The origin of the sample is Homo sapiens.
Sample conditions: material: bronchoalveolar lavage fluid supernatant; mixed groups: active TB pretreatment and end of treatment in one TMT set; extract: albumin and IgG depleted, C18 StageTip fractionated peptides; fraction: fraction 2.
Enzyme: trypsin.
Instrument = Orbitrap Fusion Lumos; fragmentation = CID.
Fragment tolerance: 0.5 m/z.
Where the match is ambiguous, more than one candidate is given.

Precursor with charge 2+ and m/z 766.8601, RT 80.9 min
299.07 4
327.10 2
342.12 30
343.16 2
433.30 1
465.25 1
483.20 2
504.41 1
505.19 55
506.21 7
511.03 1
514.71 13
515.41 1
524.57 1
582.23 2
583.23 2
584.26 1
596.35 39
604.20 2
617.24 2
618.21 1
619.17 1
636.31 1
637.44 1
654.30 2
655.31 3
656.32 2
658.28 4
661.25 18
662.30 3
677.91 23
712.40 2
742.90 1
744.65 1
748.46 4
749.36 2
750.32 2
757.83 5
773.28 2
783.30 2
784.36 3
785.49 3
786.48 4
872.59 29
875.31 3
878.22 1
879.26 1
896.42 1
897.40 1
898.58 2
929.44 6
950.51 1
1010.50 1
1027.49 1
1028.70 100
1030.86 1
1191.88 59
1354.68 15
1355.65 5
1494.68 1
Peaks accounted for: 342.12 = y2, 505.19 = y3, 506.21 = y3 iso1, 604.20 = y4, 658.28 = b4, 661.25 = y5, 662.30 = y5 iso1, 757.83 = p-H2O++, 872.59 = b6, 875.31 = y7, 929.44 = b7, 1028.70 = b8, 1354.68 = b10, 1355.65 = b10 iso1
Putative IDs: {"(tmt)-VEAEDVGVYYC(cam)": "confident"}
Modifications: a TMT 6/10/11-plex tag on the N-terminus and carbamidomethylation on C11
Mass error: -0.7 ppm
Matched intensity: 57%
Measured neutral mass: 1531.706 Da
Stretches of unproven order: V1-E4, D5-V6